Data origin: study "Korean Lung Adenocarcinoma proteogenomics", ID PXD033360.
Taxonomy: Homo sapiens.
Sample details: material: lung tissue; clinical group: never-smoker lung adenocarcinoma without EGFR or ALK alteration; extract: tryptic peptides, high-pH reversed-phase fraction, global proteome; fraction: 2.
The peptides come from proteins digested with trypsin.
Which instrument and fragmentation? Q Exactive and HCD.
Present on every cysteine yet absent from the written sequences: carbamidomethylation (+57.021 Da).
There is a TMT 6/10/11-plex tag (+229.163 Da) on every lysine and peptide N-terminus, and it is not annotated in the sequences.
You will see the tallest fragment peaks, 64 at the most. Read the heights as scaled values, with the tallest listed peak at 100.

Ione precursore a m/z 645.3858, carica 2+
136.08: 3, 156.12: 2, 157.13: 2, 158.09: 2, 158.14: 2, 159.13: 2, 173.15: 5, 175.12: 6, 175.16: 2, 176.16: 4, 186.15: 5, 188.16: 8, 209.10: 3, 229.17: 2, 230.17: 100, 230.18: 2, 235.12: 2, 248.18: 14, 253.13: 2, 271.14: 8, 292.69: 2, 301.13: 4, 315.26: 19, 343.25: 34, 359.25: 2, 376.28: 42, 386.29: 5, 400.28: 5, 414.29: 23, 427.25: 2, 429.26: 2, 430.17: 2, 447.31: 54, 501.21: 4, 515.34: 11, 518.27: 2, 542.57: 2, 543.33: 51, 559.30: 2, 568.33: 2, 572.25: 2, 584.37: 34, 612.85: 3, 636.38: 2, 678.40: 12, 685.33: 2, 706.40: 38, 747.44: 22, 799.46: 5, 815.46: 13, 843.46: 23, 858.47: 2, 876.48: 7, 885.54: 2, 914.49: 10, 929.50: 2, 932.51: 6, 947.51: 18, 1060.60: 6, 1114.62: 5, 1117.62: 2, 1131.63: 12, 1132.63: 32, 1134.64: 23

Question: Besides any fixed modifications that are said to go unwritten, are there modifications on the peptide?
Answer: Modifications to report: none.

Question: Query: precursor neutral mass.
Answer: The neutral mass is 1288.757 Da, from (m/z − 1.00728) × 2.

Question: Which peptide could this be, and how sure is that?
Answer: LAEYHAK
Assignment confidence: confident, 99%
Other possibilities: none close

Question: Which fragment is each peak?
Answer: 136.08 -> imm(Y); 209.10 -> int HA; 230.17 -> cleaved tag; 301.13 -> int YH; 315.26 -> a1; 343.25 -> b1; 359.25 -> y1-NH3; 376.28 -> y1; 386.29 -> a2; 414.29 -> b2; 430.17 -> int EYH; 447.31 -> y2; 501.21 -> int AEYH; 515.34 -> a3; 543.33 -> b3; 584.37 -> y3; 636.38 -> prec-H2O^2; 678.40 -> a4; 706.40 -> b4; 747.44 -> y4; 815.46 -> a5; 843.46 -> b5; 858.47 -> y5-H2O; 876.48 -> y5; 914.49 -> b6; 929.50 -> y6-H2O; 947.51 -> y6

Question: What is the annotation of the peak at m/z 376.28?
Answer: At m/z 376.28: y1, corresponding to the last residue (K), charge 1+.

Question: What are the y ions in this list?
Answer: y1, y2, y3, y4, y5 and y6.

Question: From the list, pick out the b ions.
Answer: b1, b2, b3, b4, b5 and b6.